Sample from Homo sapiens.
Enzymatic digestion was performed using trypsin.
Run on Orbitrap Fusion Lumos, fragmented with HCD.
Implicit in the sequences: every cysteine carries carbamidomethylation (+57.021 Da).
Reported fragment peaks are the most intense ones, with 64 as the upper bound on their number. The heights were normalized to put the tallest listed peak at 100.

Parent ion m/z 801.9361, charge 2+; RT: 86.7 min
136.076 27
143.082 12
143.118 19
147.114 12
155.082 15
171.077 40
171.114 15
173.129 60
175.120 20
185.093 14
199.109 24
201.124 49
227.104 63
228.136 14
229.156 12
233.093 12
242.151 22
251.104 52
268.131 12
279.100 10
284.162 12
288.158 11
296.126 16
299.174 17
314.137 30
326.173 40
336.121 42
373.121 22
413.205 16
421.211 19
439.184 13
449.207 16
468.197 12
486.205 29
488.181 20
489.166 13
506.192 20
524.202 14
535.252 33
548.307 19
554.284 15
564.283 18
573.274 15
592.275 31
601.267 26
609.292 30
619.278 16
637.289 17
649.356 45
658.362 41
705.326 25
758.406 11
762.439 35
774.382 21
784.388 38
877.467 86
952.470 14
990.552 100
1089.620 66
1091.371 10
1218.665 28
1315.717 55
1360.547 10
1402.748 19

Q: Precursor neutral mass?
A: Taking the proton mass 1.00728 off the m/z and then multiplying by 2 gives 1601.858 Da.

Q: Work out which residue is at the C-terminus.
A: Lysine (K).

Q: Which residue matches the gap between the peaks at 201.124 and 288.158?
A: The two peaks differ by 87.034; this matches serine (S), residue mass 87.032.

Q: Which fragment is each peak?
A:
m/z 147.11: y1
m/z 173.13: a2
m/z 201.12: b2
m/z 288.16: b3
m/z 296.13: int SPE-H2O
m/z 314.14: int SPE
m/z 326.17: int PEV
m/z 413.21: int SPEV
m/z 548.31: y5
m/z 554.28: int PEVLD
m/z 649.36: y6
m/z 658.36: y12²⁺
m/z 762.44: y7
m/z 877.47: y8
m/z 990.55: y9
m/z 1089.62: y10
m/z 1218.67: y11
m/z 1315.72: y12
m/z 1402.75: y13

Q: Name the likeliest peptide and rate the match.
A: SLSPEVLDLTSNSLK [almost certain, 99%]